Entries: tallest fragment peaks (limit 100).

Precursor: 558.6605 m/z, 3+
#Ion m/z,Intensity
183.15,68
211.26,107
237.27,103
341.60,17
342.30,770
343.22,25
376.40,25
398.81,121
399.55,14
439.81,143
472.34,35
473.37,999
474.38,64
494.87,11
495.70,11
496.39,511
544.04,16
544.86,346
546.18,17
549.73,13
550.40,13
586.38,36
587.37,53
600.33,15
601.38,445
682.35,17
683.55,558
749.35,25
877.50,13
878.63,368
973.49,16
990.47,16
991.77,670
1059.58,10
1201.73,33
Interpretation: [TMT6plex]-GFEWELPLPK[TMT6plex] (99%)
Calculated mass: 1672.9594 Da; Error: +0.1 ppm; Share of listed intensity explained: 91%; Bonds covered: 6 of 9; Termini: one end was not made by the enzyme
Fragment assignments:
ion	m/z
y2 2+	237.27
y4 2+	342.30
y1	376.40
y5 2+	398.81
b5 2+	439.81
y2	473.37
y2 isotope	474.38
b6 2+	496.39
b7 2+	544.86
y3	586.38
b8 2+	601.38
y4	683.55
b4	749.35
b5	878.63
b6	991.77
b8	1201.73

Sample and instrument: The sample is from Paratrimastix pyriformis. The sample: material: cells; tmt channels: differential centrifugation subcellular fractions (LOPIT). Cleavage enzyme: trypsin. Fragmentation by CID; spectra measured on Orbitrap Fusion. Expect fragment mass errors of up to 0.5 m/z.